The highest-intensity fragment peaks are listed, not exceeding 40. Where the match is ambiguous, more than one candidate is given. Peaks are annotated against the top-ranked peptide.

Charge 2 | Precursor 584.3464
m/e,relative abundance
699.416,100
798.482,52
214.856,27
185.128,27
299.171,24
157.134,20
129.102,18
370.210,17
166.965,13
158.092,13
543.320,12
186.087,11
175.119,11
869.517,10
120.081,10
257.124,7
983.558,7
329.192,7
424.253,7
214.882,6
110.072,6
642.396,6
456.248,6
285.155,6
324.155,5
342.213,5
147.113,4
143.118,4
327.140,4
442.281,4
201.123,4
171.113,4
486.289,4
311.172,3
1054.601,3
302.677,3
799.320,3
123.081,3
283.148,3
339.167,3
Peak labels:
  175.119 y1 +R
  329.192 y3 +GP
  442.281 y4 +L
  543.320 y5 +T
  642.396 y6 +V
  699.416 y7 +G
  798.482 y8 +V
  869.517 y9 +A
  983.558 y10 +N
  1054.601 y11 +A
  185.128 b2 +LA
  299.171 b3 +N
  370.210 b4 +A
  158.092 y1-NH3
  157.134 a2
  342.213 a4
  143.118 int. AV-CO
  171.113 int. AV
  186.087 int. AN
  201.123 int. VT
  257.124 int. ANA
  285.155 int. NAV
Possible identities: {"LANAVGVTLGPR": "secure"}
Modifications: none; Calculated mass: 1166.6772 Da; Precursor error: +0.9 ppm; Matched intensity: 73%; Cleavages seen: 10 of 11; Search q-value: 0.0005; Protein: RuBisCO large subunit-binding protein subunit alpha, chloroplastic (LOC100846575, I1IW31); Protein positions: 59-70; Order not fixed by the main ion series: G10-P11

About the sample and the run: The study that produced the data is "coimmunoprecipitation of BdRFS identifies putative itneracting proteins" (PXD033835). The origin of the sample is Brachypodium distachyon. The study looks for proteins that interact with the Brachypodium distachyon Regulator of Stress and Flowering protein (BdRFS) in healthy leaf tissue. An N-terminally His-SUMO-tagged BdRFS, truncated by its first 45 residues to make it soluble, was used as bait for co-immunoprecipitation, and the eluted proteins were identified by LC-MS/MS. Conditions of this sample: material: leaf; health: healthy; extract: co-immunoprecipitation eluate, in-gel trypsin digest. Protease used: trypsin. Mass spectrometer used: Q Exactive HF. The peak lists were processed by MaxQuant, which moves fragments of known charge to their 1+ m/z.